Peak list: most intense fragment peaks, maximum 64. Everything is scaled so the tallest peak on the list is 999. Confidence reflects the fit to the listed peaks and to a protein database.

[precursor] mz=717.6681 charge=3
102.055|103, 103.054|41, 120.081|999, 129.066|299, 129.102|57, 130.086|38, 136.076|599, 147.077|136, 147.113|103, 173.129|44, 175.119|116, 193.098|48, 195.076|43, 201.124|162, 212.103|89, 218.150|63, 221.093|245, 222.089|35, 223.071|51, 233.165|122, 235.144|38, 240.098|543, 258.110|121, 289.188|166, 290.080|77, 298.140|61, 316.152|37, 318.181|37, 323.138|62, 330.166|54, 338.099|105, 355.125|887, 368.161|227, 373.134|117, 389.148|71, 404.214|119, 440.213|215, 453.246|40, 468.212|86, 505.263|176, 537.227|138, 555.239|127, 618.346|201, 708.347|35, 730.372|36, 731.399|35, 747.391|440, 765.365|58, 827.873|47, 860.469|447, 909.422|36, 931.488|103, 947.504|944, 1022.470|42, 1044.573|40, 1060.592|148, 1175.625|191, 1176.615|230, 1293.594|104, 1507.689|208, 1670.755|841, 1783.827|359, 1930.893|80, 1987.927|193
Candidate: YGFIYVDRDNE[+14.0157]GNGTFNR
Match probability: 0.80
Assignments:
120.081 immonium F
136.076 immonium Y
175.119 y1+
193.098 a2+
221.093 b2+
318.181 internal-GFI
355.125 internal-DNE[+14.0157]-H2O
368.161 b3+
373.134 internal-DNE[+14.0157]
708.347 y6+
765.365 y7+
1022.470 y9+
1293.594 y11+
1507.689 y13+
1670.755 y14+
1783.827 y15+
1930.893 y16+
1987.927 y17+

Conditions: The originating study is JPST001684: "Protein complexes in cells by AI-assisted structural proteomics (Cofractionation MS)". Sample species: Bacillus subtilis subsp. subtilis str. 168. Experimental condition: strain: 168. Proteins were cut into peptides with trypsin. Acquisition instrument: Q Exactive.